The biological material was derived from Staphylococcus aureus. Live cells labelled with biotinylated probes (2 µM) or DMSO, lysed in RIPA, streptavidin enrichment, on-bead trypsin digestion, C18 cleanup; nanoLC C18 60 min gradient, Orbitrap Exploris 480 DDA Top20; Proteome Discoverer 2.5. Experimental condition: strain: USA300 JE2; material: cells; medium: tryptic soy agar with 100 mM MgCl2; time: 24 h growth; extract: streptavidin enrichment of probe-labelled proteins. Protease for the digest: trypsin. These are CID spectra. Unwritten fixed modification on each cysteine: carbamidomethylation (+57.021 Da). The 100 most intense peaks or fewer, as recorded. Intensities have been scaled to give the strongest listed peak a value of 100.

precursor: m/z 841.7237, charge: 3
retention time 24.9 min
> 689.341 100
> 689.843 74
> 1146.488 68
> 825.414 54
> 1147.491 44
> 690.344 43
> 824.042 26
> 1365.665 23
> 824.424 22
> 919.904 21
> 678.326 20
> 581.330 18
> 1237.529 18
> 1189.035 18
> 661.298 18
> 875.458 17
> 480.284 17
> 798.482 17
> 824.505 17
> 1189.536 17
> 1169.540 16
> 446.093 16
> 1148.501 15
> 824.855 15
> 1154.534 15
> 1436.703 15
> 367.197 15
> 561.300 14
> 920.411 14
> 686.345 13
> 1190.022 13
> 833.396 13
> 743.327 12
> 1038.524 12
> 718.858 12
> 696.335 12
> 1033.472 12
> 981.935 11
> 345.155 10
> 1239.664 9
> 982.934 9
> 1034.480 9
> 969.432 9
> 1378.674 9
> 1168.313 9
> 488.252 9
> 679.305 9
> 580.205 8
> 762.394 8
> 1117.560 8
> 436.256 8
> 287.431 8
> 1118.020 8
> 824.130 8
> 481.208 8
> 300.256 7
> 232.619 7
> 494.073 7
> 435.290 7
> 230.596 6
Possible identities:
#1 NTEIYQHEMPGGQYSNLSQQAK [very likely]
PTMs: none | Formula: C107H163N31O38S | Error: -0.1 ppm | Cleavages seen: 7 of 21 | Protein: Pyruvate carboxylase (pycA, A0A0H3JRU9) | Position in protein: 826-847 | Precursor neutral mass: 2522.149 Da | Peptide ends: one end was not made by the enzyme | Order not fixed by the main ion series: N1-T2, E3-I4, Y5-M9, P10-Q13, S15-L17, S18-A21
Fragment matches:
y5	561.300
y8	875.458
y9	1038.524
y13^2	689.341
y18^2	1033.472
y20^2	1154.534
b9	1146.488
b13^2	743.327
b14^2	824.855
b17^2	981.935
b21^2	1189.035
y13^2 iso1	689.843
y13^2 iso2	690.344
b9 iso1	1147.491
b9 iso2	1148.501
b21^2 iso1	1189.536